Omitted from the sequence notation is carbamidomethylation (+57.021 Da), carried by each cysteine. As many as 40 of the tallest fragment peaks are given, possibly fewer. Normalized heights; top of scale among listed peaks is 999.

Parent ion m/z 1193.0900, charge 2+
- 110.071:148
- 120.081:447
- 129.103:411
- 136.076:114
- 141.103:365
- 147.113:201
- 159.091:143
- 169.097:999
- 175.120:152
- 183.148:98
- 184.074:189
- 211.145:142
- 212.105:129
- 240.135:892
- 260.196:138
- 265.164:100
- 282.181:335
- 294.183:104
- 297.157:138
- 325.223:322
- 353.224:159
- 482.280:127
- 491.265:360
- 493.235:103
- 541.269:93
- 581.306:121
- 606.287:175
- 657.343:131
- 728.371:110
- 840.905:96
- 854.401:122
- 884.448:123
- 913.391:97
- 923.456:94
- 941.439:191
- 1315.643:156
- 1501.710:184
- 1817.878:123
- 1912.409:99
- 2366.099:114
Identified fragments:
  120.081 F immonium
  129.103 y1-H2O
  141.103 a2
  147.113 y1
  159.091 W immonium
  169.097 b2
  240.135 b3
  260.196 y2
  282.181 int PAL
  325.223 a4
  353.224 b4
  491.265 y4
  581.306 b7
  606.287 y5
  728.371 b8
  854.401 y7
  884.448 b10
  941.439 y8
  1315.643 y12
  1501.710 y13
Candidates, best first:
* APALGGNFGVWGGLFSTFDCAIK: 0.99
Mods: only the fixed ones
Chemical formula: C111H161N27O30S
Calculated monoisotopic mass: 2384.1623 Da
Explained intensity: 71%
Backbone bonds with an ion: 13 of 22
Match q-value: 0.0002
Observed mass: 2384.165 Da
Stretches of unproven order: A1-P2, G5-N7, G9-V10, G12-F15, T17-F18, C20-A21

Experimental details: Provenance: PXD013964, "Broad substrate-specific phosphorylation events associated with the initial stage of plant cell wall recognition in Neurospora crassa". This sample is of Neurospora crassa origin. Recorded for this sample: strain: FGSC 2489; genotype: wild type; medium: Vogel's salts, pre-grown on 2% sucrose; treatment: D-xylose; dose: 2 mM; time: 2 minute. Proteolytic enzyme: trypsin. Recorded on Q Exactive.